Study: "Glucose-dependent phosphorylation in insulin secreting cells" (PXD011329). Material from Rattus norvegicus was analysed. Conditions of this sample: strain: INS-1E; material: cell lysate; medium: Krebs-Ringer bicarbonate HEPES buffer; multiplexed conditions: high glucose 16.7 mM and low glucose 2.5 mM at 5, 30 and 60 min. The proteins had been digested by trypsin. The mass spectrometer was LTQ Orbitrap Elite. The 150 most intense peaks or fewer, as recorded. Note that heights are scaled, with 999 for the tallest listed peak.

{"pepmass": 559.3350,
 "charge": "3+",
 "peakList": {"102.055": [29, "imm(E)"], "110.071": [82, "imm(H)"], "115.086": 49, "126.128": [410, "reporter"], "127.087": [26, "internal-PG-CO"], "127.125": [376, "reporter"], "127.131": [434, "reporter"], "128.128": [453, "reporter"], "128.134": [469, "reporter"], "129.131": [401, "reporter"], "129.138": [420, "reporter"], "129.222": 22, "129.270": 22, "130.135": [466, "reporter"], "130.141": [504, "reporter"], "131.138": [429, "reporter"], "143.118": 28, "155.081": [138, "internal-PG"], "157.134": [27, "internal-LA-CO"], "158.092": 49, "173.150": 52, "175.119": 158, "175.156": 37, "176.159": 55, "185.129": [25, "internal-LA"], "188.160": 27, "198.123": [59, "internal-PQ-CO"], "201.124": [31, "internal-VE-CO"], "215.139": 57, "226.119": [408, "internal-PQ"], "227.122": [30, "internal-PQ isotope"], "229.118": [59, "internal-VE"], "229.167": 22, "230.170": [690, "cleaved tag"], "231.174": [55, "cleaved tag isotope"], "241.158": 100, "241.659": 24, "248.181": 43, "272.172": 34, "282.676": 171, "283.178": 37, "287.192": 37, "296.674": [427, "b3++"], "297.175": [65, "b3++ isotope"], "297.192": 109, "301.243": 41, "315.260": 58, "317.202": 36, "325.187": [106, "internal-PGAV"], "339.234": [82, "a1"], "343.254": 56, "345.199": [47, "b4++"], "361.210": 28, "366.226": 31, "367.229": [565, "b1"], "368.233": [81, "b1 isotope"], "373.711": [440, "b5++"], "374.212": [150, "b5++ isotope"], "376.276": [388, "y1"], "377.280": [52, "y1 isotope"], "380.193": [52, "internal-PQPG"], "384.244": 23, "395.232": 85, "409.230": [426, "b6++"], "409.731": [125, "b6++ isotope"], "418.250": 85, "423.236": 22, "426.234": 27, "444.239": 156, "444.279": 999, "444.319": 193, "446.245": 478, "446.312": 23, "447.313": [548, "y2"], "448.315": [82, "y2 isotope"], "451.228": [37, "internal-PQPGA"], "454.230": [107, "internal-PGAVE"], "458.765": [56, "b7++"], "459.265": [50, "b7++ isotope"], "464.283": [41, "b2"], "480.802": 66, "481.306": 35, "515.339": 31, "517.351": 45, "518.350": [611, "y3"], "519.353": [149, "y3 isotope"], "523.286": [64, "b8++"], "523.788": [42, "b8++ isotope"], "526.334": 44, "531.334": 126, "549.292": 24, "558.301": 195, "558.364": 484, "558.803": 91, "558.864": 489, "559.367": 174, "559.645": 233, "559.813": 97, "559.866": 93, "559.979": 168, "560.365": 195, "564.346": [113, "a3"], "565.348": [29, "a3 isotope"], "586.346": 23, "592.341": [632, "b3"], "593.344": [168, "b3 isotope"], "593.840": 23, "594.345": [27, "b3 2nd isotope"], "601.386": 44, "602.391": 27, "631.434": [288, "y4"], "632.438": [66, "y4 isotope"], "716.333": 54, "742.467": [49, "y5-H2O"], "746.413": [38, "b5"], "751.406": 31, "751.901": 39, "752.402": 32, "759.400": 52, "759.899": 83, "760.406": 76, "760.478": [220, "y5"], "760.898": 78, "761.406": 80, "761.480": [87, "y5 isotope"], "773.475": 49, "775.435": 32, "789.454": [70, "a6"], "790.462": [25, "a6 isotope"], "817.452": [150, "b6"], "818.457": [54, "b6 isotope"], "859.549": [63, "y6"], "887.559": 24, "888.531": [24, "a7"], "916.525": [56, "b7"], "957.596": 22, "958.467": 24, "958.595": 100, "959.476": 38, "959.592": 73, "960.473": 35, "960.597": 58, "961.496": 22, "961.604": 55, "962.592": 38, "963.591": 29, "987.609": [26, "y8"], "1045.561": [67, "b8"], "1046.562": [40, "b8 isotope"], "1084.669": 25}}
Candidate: [+229.1629]-HPQPGAVELAAK[+229.1629]
Confidence in the match: confident, 99%
Mods: a TMT 6/10/11-plex tag on the N-terminus and a TMT 6/10/11-plex tag on K12
Elemental formula: C70[13C]8H128N18[15N]2O20
Mass error: +0.5 ppm
Share of listed intensity explained: 64%
Bonds covered: 11 of 11
Source protein: Multifunctional protein CAD (Cad, A0A8I5ZMM2)
Protein positions: 2121-2132
Species: Rattus norvegicus
Neutral mass: 1674.983 Da